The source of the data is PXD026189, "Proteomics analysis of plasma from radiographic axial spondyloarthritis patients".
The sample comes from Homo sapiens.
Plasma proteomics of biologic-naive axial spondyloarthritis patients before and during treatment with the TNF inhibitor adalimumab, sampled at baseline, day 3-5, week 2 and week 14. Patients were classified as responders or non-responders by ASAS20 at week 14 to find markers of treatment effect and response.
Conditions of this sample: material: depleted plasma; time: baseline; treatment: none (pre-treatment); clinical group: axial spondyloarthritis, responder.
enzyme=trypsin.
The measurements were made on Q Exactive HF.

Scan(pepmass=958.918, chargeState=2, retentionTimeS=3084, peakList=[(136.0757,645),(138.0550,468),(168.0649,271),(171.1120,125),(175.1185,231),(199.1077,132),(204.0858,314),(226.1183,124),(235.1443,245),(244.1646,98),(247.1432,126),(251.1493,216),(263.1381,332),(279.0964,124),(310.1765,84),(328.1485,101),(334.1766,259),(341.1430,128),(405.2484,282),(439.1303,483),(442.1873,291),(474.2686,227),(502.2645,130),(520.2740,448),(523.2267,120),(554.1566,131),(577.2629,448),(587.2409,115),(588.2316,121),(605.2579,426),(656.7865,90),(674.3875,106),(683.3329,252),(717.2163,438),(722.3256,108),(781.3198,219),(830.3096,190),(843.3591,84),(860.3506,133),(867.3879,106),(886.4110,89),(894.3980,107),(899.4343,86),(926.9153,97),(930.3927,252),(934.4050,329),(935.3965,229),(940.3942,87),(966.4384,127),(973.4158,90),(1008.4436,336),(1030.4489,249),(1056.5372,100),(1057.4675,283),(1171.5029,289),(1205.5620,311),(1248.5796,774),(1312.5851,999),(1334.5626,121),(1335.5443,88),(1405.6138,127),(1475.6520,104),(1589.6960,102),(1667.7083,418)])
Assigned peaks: 175.1185 (y1 +R) | 860.3506 (y6) | 973.4158 (y7 +L) | 1030.4489 (y8 +G) | 1312.5851 (y11 +PNA) | 656.7865 (y11^2+) | 1475.6520 (y12 +Y) | 1589.6960 (y13 +N) | 199.1077 (b2 +TP) | 328.1485 (b3 +E) | 442.1873 (b4 +N) | 605.2579 (b5 +Y) | 1248.5796 (y11-64) | 587.2409 (b5-18) | 588.2316 (b5-17) | 171.1120 (a2) | 577.2629 (a5) | 926.9153 (parent-64^2+) | 341.1430 (int. PEN) | 136.0757 (immonium Y)
Proposed peptide: TPENYPNAGLTM(+15.99)NYC(+57.02)R (very high)
PTMs: oxidation on M12 and carbamidomethylation on C15; Chemical formula: C80H121N23O28S2; Monoisotopic mass: 1915.8193 Da; Cleavages seen: 8 of 15; Stretches of unproven order: T1-P2, P6-A8, T11-C15